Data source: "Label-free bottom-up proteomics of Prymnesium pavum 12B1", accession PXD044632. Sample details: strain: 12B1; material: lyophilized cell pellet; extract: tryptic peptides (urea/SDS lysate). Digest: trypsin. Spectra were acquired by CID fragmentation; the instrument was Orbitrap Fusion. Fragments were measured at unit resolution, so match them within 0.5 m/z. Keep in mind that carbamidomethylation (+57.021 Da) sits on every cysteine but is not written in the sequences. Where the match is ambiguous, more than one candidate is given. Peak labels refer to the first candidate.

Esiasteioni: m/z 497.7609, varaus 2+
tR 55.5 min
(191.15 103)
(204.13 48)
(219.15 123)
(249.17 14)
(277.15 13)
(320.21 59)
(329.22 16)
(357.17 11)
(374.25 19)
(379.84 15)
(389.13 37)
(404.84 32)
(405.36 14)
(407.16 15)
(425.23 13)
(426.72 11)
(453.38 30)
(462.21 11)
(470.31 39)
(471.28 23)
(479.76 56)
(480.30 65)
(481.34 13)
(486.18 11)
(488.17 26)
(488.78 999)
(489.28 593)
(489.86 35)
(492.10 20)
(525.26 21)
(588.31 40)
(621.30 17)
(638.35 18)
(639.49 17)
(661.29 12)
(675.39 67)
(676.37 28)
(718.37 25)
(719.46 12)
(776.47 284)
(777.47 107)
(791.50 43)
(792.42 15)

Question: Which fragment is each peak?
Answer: {"a2": 191.15, "y2": 204.13, "b2": 219.15, "b3": 320.21, "b4-H2O": 389.13, "b5-H2O": 488.17, "precursor-H2O(2+)": 488.78, "y5": 489.28, "y6": 588.31, "y7": 675.39, "y7 isotope": 676.37, "y8": 776.47, "y8 isotope": 777.47, "b8": 791.50, "b8 isotope": 792.42}

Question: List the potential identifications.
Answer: AFTSVDGIGK (99%)

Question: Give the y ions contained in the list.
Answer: y2, y5, y6, y7 and y8.

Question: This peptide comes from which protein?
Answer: ABC1 atypical kinase-like domain-containing protein (AB1Y20_015845, A0AB34JZP6), residues 574 to 583.